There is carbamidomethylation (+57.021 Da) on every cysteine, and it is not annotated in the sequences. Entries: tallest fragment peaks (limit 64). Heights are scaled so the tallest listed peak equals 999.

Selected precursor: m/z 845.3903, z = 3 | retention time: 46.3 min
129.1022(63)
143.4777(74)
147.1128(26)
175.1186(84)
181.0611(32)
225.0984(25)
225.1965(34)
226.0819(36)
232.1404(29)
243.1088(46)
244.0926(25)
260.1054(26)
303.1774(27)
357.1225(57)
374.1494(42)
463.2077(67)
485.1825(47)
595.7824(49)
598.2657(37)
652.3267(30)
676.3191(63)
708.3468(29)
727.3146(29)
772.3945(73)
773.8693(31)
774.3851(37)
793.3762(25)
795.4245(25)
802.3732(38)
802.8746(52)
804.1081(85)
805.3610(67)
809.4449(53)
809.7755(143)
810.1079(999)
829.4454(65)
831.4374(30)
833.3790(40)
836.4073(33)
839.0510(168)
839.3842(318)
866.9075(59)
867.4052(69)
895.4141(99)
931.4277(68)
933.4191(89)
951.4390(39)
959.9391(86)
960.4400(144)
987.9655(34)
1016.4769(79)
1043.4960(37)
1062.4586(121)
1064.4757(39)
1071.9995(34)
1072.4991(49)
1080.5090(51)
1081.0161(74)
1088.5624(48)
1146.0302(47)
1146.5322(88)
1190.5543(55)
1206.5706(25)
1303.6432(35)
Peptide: not identified

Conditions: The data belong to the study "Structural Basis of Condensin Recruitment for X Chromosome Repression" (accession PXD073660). In terms of species, the sample is from Caenorhabditis elegans. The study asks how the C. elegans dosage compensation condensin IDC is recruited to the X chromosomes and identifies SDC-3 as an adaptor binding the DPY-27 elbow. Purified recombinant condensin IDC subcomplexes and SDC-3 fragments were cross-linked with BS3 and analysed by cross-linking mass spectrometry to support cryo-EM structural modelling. Conditions of this sample: treatment: BS3 cross-linking; dose: 0.5 mM BS3; extract: in-gel trypsin digest of cross-linked bands. Proteins were proteolysed with trypsin. Analysis was carried out on Orbitrap Ascend.